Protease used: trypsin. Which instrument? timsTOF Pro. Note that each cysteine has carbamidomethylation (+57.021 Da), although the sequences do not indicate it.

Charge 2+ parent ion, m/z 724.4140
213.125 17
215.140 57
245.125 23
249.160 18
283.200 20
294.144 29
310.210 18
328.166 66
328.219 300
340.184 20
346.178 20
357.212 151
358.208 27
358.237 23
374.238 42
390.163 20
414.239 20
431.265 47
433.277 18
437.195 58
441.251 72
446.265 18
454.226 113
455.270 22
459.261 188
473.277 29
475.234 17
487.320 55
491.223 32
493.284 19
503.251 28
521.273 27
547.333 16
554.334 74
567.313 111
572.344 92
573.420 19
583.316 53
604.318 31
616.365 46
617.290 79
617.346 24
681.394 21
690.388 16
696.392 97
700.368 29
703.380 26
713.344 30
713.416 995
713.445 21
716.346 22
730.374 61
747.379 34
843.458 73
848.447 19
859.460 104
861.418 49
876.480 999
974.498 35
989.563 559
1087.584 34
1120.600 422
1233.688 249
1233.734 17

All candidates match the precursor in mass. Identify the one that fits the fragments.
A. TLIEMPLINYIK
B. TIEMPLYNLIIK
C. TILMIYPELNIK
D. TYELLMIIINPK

Candidate C.

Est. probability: 0.99
Fragment annotation:
374.238,y3
487.320,y4
616.365,y5
713.416,y6
357.212,y6^2
876.480,y7
989.563,y8
1120.600,y9
1233.688,y10
617.346,y10^2
215.140,b2
328.219,b3
459.261,b4
572.344,b5
696.392,y6-17
859.460,y7-17
310.210,b3-18
441.251,b4-18
554.334,b5-18
431.265,a4
340.184,int. PEL
390.163,int. YPE
454.226,int. PELN
503.251,int. IYPE
567.313,int. PELNI